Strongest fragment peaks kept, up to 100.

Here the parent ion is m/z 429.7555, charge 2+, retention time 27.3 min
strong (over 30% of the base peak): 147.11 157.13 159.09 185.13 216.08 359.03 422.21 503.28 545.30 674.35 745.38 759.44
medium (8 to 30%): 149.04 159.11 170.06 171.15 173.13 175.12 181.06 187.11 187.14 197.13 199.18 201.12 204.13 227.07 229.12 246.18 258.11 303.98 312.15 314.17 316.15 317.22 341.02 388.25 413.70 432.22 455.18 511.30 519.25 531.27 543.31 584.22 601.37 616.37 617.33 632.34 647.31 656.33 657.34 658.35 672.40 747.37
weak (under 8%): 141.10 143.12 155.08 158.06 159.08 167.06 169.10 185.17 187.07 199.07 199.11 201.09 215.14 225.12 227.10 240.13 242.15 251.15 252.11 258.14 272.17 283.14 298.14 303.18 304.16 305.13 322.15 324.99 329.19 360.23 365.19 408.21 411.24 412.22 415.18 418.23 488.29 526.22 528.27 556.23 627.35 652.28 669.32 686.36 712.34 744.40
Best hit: VSALQNVK
Chance of being right: 90%
PTMs: none; Molecular formula: C37H67N11O12; Calculated monoisotopic mass: 857.4971 Da; Error: -0.7 ppm; Share of listed intensity explained: 12%; Protein: YLP motif-containing protein 1 (YLPM1, E1BGC5); Position in protein: 501-508; Neutral mass: 857.496 Da
What each peak is: y1+ at 147.11; a2+ at 159.11; b2-H2O+ at 169.10; b2+ at 187.11; b3-H2O+ at 240.13; y2+ at 246.18; b3+ at 258.14; y3+ at 360.23; y4+ at 488.29; y5+ at 601.37; y6+ at 672.40; y7+ at 759.44

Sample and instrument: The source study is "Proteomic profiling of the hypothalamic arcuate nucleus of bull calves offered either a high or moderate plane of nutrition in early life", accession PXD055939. Sample: Bos taurus. The sample: material: hypothalamic arcuate nucleus. Peptides were produced with trypsin as the protease. Instrument and fragmentation method: Q Exactive HF, HCD.